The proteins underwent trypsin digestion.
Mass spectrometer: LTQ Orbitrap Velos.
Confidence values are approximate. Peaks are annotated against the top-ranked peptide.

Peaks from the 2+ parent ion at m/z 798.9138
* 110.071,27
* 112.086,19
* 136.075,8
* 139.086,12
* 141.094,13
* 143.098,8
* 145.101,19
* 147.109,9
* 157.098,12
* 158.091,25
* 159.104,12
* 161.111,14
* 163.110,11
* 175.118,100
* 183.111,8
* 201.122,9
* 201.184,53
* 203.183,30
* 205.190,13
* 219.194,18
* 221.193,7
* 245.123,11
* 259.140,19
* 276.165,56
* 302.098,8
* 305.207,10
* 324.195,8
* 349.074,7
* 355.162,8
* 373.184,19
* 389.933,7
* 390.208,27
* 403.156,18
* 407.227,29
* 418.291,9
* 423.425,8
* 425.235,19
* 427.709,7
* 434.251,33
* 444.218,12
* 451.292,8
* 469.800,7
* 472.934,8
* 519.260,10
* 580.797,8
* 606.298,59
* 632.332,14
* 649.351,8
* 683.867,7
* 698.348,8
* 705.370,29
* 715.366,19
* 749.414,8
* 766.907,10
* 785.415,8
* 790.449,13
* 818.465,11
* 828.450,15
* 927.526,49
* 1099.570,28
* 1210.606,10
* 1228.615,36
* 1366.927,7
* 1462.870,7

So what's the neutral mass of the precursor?
The value is 1595.813 Da, the product of (m/z − 1.00728) and 2.

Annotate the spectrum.
m/z 175.12: y(1) +R
m/z 276.17: y(2) +T
m/z 390.21: y(3) +N
m/z 632.33: y(5) +LE
m/z 434.25: b(1) +[iTRAQ8plex]-E
m/z 606.30: b(3) +GD
m/z 705.37: b(4) +V
m/z 818.47: b(5) +I
m/z 158.09: y(1)-NH3
m/z 259.14: y(2)-NH3
m/z 373.18: y(3)-NH3
m/z 715.37: y(6)-CH4SO
m/z 828.45: y(7)-CH4SO
m/z 927.53: y(8)-CH4SO
m/z 1099.57: y(10)-CH4SO
m/z 766.91: p-CH4SO++
m/z 112.09: Imm-R-NH3

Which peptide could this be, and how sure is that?
[iTRAQ8plex]-EGDVIM[Oxidation]LENTR - very strong

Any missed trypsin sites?
None were missed.

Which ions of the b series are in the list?
b1, b3, b4 and b5.

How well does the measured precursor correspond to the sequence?
The theoretical value, m/z 798.9139, yields a relative error of -0.1 ppm.